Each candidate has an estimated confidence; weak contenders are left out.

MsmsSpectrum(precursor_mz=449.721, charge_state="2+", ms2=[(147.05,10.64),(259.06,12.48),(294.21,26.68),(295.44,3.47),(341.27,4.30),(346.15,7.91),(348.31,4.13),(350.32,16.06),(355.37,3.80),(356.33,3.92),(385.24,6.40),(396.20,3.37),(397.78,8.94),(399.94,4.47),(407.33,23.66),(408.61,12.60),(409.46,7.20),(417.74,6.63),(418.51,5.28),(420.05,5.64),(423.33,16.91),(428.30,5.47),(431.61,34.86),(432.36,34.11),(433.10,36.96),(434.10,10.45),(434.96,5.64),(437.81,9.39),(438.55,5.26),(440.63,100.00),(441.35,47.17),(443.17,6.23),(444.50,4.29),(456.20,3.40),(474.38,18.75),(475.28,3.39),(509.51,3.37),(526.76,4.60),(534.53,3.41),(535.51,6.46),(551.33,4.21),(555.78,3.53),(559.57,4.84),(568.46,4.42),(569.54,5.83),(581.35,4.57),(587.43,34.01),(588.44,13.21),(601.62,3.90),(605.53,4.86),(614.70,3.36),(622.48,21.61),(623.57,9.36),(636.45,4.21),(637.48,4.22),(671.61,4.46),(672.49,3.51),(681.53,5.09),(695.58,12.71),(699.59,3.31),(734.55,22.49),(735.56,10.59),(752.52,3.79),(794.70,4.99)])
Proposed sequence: EM(ox)SQLFK - 99%
Modified residues: oxidation on M2
Elemental formula: C39H63N9O13S
Calculated monoisotopic mass: 897.4266 Da
Backbone bonds with an ion: 5 of 6
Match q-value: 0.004
Neutral mass: 897.427 Da
Residues whose order the peaks leave open: E1-M2
Annotation:
mz,ion
147.05,y1+
294.21,y2+
407.33,y3+
535.51,y4+
622.48,y5+
259.06,b2-H2O+
346.15,b3-H2O+
587.43,b5-H2O+
440.63,precursor-H2O++
588.44,b5-H2O+ M+1
623.57,y5+ M+1

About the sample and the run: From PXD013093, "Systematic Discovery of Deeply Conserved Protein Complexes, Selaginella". The biological source of the sample is Selaginella moellendorffii. Recorded for this sample: run type: fraction series; material: green tissue; extract: native protein extract, size exclusion chromatography; fraction: SEC fraction 30. Proteins were cut into peptides with trypsin. For these measurements the instrument was Orbitrap Fusion Lumos. Fragment masses are of low resolution, good to about 0.5 m/z.